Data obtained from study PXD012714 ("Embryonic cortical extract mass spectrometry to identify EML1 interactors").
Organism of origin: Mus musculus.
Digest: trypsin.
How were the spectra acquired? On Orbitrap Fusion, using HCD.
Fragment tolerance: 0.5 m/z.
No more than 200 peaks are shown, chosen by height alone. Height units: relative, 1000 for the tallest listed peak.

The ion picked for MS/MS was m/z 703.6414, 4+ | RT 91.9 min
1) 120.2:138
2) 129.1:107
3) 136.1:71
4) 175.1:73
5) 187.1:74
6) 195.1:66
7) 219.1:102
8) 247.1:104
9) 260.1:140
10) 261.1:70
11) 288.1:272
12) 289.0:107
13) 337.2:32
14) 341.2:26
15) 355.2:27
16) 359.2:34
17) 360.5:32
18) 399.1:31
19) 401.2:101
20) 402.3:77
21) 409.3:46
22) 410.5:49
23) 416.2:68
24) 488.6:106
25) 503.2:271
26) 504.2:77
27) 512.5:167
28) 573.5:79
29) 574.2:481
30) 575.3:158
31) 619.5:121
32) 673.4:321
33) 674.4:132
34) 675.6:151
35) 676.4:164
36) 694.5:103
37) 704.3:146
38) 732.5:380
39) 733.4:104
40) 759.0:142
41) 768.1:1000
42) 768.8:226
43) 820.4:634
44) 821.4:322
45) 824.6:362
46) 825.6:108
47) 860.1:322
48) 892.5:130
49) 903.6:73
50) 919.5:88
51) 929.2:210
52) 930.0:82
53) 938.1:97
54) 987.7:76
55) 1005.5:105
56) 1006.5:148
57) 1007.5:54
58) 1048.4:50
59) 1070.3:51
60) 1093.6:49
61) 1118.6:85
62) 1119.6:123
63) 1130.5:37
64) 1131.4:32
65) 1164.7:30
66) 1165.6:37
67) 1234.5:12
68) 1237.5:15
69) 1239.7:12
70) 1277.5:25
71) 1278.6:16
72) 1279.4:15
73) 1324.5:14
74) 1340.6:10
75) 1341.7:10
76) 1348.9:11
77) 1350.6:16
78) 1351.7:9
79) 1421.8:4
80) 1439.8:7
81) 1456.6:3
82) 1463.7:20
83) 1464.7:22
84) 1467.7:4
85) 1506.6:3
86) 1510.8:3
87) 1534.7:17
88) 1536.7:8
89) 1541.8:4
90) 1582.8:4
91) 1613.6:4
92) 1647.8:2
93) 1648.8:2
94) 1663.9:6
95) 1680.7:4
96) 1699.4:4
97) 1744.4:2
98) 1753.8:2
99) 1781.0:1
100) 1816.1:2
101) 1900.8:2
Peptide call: GHTLTLSERNQLLAIASSVFVASQLR (secure, 99%)
Elemental formula: C123H207N37O38 | Error: -1.3 ppm | Matched intensity: 67% | Bonds covered: 17 of 25 | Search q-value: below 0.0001 | Order not shown by the fragments: G1-H2, T3-L4, T5-Q11
Peaks accounted for: [(175.1, "y1"), (195.1, "b2"), (288.1, "y2"), (337.2, "y6++"), (399.1, "y3-NH3"), (409.3, "b4"), (416.2, "y3"), (488.6, "b13+++"), (503.2, "y4"), (504.2, "y4 isotope"), (512.5, "b14+++"), (574.2, "y5"), (575.3, "y5 isotope"), (619.5, "b11++"), (673.4, "y6"), (674.4, "y6 isotope"), (675.6, "b12++"), (732.5, "b13++"), (759.0, "b14-H2O++"), (768.1, "b14++"), (820.4, "y7"), (821.4, "y7 isotope"), (824.6, "b15++"), (860.1, "b16++"), (903.6, "b17++"), (919.5, "y8"), (938.1, "b18-H2O++"), (1006.5, "y9"), (1007.5, "y9 isotope"), (1070.3, "b20++"), (1093.6, "y10"), (1119.6, "b21++"), (1164.7, "y11"), (1350.6, "b12"), (1351.7, "b12 isotope"), (1463.7, "b13"), (1464.7, "b13 isotope"), (1534.7, "b14"), (1647.8, "b15"), (1648.8, "b15 isotope")]